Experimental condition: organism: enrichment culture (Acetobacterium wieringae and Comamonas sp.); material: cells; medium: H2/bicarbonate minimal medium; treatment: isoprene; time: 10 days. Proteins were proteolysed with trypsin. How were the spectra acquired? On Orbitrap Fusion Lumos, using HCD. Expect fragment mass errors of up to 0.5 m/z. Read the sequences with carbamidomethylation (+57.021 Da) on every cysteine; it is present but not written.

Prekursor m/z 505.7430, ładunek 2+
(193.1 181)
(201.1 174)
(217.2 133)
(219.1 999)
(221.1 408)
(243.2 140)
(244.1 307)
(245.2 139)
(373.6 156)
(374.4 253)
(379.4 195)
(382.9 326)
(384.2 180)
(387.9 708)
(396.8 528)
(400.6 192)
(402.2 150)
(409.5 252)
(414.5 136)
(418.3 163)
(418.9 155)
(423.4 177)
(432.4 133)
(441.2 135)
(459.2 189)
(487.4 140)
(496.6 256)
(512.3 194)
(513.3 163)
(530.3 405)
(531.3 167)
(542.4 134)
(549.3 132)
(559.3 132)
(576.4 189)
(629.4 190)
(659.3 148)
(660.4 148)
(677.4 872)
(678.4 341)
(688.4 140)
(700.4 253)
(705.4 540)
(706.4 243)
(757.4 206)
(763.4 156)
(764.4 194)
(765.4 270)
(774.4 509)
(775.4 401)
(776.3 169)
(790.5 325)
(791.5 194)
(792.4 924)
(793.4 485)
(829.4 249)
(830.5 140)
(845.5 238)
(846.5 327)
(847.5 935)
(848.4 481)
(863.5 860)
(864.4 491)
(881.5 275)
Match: YGIKNESAE [99%]
PTMs: none
Elemental formula: C43H67N11O17
Theoretical neutral mass: 1009.4716 Da
Mass error: -0.2 ppm
Bonds covered: 8 of 8
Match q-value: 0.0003
Fragment ions:
y2 219.1
y8 847.5
b7 792.4
y6 677.4
b8 863.5
b6 705.4
b7++ 396.8
b7-H2O 774.4
b8 M+1 864.4
b7 M+1 793.4
y8 M+1 848.4
b2 221.1
y6 M+1 678.4
y7 790.5
y8-H2O 829.4
b6 M+1 706.4
b8-H2O 845.5
y7 M+1 791.5
b5 576.4
a2 193.1
y2-H2O 201.1
y6-NH3 660.4
y6-H2O 659.3
b6-NH3 688.4
y5 549.3